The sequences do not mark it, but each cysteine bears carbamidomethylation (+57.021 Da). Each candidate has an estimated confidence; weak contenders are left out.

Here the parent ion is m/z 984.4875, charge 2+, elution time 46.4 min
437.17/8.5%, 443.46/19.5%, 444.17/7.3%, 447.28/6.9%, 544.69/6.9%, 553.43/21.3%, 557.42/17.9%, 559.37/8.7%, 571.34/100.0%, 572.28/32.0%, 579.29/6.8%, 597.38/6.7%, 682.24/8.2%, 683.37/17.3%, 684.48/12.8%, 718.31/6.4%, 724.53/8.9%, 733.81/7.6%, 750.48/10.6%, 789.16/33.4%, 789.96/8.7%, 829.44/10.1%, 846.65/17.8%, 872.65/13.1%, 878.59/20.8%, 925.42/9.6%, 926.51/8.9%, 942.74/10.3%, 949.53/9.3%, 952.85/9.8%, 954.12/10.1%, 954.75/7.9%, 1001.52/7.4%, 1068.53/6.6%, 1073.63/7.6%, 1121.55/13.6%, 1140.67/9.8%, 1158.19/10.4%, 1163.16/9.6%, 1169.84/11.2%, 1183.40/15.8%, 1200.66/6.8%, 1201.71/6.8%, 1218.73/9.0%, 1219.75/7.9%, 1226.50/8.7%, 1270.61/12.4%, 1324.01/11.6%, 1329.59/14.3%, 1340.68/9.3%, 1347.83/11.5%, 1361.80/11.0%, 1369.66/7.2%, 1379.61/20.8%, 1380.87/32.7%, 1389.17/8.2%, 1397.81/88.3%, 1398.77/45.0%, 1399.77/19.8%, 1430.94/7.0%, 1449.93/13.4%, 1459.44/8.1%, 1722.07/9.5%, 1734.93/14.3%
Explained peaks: 571.34 y5, 684.48 y6, 872.65 y8, 1218.73 y10, 1347.83 y11, 789.16 y13²⁺, 846.65 y14²⁺, 750.48 b6, 878.59 b7, 1397.81 b11, 553.43 y5-H2O, 1073.63 y9-NH3, 1200.66 y10-H2O, 1201.71 y10-NH3, 1430.94 y12-H2O, 572.28 y5 13C, 1219.75 y10 13C, 1398.77 b11 13C
Call: YLDKTEQW(+31.99)STLPPETK (0.90)
PTMs: dioxidation on W8; Formula: C88H134N20O31; Bond coverage: 8 of 15; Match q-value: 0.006; Precursor neutral mass: 1966.960 Da

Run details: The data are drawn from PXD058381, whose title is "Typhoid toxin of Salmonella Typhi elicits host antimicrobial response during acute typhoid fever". Material from Homo sapiens was analysed. Digestion: trypsin. Spectra from LTQ Orbitrap Elite, fragmentation method CID. Expect fragment mass errors of up to 0.5 m/z.